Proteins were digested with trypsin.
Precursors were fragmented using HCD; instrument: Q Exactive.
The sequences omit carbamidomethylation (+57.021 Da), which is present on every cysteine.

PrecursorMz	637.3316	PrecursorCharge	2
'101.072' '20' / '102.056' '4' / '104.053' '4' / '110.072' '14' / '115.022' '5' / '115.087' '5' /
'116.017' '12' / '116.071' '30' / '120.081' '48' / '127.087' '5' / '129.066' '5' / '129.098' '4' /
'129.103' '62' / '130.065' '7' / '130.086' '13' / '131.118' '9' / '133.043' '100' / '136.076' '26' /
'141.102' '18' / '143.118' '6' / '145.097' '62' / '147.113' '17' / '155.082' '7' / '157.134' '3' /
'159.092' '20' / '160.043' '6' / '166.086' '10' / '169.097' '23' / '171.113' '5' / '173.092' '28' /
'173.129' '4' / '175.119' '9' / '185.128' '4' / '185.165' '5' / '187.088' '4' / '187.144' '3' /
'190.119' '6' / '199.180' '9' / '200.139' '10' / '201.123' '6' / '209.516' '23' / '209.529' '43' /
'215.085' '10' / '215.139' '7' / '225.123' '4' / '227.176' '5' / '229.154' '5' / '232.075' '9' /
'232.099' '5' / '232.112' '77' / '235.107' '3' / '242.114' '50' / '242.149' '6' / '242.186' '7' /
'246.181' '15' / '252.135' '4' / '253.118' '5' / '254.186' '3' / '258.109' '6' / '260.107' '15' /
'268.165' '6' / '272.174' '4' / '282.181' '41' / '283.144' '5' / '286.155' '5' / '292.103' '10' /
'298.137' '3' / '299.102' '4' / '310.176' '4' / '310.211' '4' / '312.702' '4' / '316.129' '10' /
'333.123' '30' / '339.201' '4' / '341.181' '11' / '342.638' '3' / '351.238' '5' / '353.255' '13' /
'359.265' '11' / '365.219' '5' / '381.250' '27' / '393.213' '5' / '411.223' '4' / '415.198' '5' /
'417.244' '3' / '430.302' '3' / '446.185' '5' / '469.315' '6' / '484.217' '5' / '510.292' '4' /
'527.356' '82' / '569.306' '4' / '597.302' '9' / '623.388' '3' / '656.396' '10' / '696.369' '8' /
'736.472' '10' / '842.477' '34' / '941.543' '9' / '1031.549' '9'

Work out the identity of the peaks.
147.11 -> y1 +K, 246.18 -> y2 +V, 359.27 -> y3 +L, 430.30 -> y4 +A, 527.36 -> y5 +P, 656.40 -> y6 +E, 842.48 -> y7 +W, 941.54 -> y8 +V, 173.09 -> b2 +TA, 333.12 -> b3 +C, 129.10 -> y1-18, 130.09 -> y1-17, 229.15 -> y2-17, 155.08 -> b2-18, 145.10 -> a2, 282.18 -> int(PAL), 298.14 -> int(EPA), 381.25 -> int(PALV), 411.22 -> int(EPAL), 415.20 -> int(VWE), 446.19 -> int(CVW), 484.22 -> int(WEPA), 102.06 -> imm. E, 133.04 -> imm. C(cam), 159.09 -> imm. W

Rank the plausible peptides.
TACVWEPALVK
Estimated probability: 0.99
Competing matches: -